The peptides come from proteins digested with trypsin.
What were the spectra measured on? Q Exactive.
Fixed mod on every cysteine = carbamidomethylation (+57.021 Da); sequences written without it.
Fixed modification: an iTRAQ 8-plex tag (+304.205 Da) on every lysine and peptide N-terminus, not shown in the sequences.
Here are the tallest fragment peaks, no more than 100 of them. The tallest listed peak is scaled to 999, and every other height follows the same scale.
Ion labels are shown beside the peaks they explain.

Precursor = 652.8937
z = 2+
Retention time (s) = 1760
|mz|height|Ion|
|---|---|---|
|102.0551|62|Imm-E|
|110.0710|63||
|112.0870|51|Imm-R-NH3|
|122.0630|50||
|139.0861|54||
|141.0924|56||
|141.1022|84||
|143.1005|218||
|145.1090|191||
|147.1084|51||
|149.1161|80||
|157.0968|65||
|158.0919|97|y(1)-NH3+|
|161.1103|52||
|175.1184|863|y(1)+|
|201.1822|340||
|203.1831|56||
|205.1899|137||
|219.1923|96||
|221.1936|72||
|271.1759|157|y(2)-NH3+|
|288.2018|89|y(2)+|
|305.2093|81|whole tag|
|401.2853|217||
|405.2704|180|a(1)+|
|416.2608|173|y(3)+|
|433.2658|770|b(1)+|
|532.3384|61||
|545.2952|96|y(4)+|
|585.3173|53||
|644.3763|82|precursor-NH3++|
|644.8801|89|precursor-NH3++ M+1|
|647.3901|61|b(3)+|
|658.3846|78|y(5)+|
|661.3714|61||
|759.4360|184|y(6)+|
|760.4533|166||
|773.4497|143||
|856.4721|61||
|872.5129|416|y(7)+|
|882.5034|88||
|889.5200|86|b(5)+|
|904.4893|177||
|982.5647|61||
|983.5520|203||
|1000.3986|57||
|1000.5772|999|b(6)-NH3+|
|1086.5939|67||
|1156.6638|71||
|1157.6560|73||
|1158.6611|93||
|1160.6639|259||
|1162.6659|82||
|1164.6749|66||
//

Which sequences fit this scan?
QLTLEQLR
P(correct): 99%
Close rivals: none close

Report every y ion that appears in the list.
y1, y2, y3, y4, y5, y6 and y7.

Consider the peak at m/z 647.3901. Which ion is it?
m/z 647.3901 = b(3)+; the first 3 residues (QLT), charge 1+.

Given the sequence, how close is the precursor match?
The m/z should be 652.8956 in theory, so the error is -2.9 ppm.

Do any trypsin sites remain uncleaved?
No missed sites.